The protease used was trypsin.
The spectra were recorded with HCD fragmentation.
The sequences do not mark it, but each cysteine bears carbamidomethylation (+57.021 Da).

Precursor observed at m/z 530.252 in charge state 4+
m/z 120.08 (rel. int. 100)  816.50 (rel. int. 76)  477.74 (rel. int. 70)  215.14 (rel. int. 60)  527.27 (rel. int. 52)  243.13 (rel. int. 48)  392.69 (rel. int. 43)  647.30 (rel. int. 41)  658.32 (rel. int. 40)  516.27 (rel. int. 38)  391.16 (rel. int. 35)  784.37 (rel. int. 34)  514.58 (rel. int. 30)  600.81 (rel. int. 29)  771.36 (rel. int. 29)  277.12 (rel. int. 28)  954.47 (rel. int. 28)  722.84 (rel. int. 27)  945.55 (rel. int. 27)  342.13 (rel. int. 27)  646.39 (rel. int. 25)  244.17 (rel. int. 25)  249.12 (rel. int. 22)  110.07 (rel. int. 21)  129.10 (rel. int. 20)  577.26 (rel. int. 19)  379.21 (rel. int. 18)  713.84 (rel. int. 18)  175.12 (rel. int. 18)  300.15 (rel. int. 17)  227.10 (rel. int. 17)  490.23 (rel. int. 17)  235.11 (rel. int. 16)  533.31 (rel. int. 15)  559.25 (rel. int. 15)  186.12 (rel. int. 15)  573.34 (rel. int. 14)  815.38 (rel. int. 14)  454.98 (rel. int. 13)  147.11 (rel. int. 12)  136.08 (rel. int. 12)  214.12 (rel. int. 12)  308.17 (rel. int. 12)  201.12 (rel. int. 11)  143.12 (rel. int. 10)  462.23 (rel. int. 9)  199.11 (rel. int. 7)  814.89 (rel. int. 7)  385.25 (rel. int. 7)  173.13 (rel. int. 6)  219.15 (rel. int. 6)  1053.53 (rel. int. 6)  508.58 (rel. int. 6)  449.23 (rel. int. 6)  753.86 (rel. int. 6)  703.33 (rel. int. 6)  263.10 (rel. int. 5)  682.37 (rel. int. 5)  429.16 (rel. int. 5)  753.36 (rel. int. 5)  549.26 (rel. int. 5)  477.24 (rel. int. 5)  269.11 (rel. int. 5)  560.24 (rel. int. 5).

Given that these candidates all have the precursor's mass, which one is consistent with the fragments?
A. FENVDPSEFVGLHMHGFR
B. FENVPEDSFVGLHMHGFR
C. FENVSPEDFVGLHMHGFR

It's C: FENVSPEDFVGLHMHGFR.

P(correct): 99%
Interpreted peaks:
120.08	F immonium
477.74	y8^2+
527.27	y9^2+
392.69	y6^2+
647.30	y5
658.32	y11^2+
516.27	y4
391.16	b3
784.37	y6
514.58	y13^3+
600.81	y10^2+
771.36	y13^2+
277.12	b2
954.47	y8
722.84	y12^2+
342.13	int PED
249.12	a2
110.07	H immonium
577.26	b5
379.21	y3
713.84	y12-H2O^2+
175.12	y1
227.10	int PE
490.23	b4
235.11	int DF-CO
559.25	b5-H2O
186.12	int NV-CO
214.12	int NV
308.17	int GLH
199.11	int PE-CO
814.89	y14^2+
449.23	y7^2+
263.10	int DF
429.16	int SPED
549.26	a5
269.11	int HM